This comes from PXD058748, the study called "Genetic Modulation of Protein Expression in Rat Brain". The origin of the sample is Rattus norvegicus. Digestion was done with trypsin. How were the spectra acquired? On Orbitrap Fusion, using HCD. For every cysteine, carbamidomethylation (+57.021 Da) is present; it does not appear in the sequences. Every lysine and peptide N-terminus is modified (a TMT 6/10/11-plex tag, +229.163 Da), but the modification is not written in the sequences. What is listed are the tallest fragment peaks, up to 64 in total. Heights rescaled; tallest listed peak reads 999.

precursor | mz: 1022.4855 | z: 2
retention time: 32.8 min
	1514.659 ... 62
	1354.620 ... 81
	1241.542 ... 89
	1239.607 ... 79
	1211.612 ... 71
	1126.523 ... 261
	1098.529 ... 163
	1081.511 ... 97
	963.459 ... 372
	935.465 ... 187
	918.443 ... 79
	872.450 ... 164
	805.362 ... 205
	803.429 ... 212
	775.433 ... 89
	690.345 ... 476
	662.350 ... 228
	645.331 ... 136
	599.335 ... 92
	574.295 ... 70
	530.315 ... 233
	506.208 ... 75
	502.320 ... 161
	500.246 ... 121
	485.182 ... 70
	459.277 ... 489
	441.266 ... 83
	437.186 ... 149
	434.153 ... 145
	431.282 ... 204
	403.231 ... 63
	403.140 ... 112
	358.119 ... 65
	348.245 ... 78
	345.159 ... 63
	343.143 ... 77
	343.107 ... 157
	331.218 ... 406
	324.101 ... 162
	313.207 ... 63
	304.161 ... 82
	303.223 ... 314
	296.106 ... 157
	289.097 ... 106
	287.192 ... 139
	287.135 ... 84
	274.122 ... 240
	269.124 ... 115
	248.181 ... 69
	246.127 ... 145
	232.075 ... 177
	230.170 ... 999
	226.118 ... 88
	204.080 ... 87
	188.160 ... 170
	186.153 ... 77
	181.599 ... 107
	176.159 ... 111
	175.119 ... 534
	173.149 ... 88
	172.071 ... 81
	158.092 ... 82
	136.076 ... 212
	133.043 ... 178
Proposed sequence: TQACLCYICAGNVER (very high)
Modifications: only the fixed ones; Mass error: +1.2 ppm; Intensity explained: 83%; Backbone bonds with an ion: 13 of 14; Protein match: Protein transport protein Sec31A (Sec31a, Q9Z2Q1); Taxon: Rattus norvegicus; Order not shown by the fragments: G11-N12
Peak labels: 175.119 [y(1)], 304.161 [y(2)], 403.231 [y(3)], 574.295 [y(5)], 645.331 [y(6)], 805.362 [y(7)], 918.443 [y(8)], 1081.511 [y(9)], 1241.542 [y(10)], 1354.620 [y(11)], 1514.659 [y(12)], 331.218 [b(1)], 459.277 [b(2)], 530.315 [b(3)], 690.345 [b(4)], 803.429 [b(5)], 963.459 [b(6)], 1126.523 [b(7)], 1239.607 [b(8)], 158.092 [y(1)-NH3], 287.135 [y(2)-NH3], 500.246 [y(4)-NH3], 441.266 [b(2)-H2O], 303.223 [a(1)], 431.282 [a(2)], 502.320 [a(3)], 662.350 [a(4)], 775.433 [a(5)], 935.465 [a(6)], 1098.529 [a(7)], 1211.612 [a(8)], 172.071 [internal GN], 204.080 [internal AC-CO], 232.075 [internal AC], 246.127 [internal CL-CO], 274.122 [internal CL], 289.097 [internal CAG], 296.106 [internal CY-CO], 324.101 [internal CY], 345.159 [internal ACL], 403.140 [internal CAGN], 434.153 [internal CLC], 437.186 [internal LCY], 133.043 [imm C(cam)], 136.076 [imm Y], 230.170 [tag ion]